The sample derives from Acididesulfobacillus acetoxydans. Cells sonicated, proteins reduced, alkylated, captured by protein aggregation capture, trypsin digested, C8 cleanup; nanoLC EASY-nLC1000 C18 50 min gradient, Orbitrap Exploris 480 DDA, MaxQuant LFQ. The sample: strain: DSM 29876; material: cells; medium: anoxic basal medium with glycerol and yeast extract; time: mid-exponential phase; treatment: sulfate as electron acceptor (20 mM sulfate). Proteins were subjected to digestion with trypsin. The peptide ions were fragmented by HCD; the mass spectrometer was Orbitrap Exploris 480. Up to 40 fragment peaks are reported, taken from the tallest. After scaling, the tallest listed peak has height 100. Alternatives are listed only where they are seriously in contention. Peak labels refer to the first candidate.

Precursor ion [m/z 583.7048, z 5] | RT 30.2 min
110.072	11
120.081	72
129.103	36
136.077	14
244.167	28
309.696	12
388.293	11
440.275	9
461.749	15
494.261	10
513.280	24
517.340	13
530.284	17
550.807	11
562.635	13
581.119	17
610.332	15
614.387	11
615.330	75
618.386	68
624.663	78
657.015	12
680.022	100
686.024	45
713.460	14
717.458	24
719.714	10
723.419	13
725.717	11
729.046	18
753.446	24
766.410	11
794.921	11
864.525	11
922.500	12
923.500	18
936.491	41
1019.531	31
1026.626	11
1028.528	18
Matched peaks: {"y8 2+": 494.261, "y9 2+ +L": 550.807, "imm. H": 110.072, "imm. F": 120.081, "imm. Y": 136.077}
Peptide: QLTPEMAFHLGQAGAYVLSKEHPHPR, probability 60%
Precursor neutral mass: 2913.488 Da
Further peaks fit a co-eluting peptide: RLQDPLAELVKIEPK [z=3] - y2 244.167, b4 513.280, b5 610.332, y5 614.387, y6 713.460, b6 723.419, b8 923.500, y9 1026.626